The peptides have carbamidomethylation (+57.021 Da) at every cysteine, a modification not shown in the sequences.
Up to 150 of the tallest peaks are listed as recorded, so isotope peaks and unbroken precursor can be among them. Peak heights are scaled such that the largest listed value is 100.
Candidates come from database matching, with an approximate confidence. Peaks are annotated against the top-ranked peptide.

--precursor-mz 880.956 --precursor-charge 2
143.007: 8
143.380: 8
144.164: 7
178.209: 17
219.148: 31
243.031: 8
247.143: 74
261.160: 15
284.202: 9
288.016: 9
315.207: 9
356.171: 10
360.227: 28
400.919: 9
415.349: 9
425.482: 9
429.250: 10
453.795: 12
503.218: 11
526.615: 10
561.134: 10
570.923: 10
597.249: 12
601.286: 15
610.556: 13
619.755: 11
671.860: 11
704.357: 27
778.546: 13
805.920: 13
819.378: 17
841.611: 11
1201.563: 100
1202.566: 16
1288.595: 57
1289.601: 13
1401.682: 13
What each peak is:
704.36 y6
819.38 y7 +D
1201.56 y11
601.29 y11(2+)
1288.60 y12 +S
1401.68 y13 +L
247.14 b2 +VF
360.23 b3 +L
219.15 a2
261.16 internal-FL
1202.57 y11+i
1289.60 y12+i
ID: VFLLSPADVDVTAEER 90%
Modified residues: none | Formula: C78H125N19O27 | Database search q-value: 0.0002 | Protein: Cell division protein SepF (sepF, A0R008) | Position in protein: 187-202 | Protein's organism: Mycolicibacterium smegmatis

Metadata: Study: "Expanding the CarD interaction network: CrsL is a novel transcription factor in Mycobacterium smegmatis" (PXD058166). The sample originates from Mycolicibacterium smegmatis. Recorded for this sample: material: cells; genotype: wild type (untagged); time: stationary phase (24 h); medium: Middlebrook 7H9 with 0.2% glycerol and 0.05% Tween 80; extract: anti-FLAG immunoprecipitation eluate. Protease for the digest: trypsin. Recorded with HCD fragmentation (instrument: Orbitrap Fusion Lumos).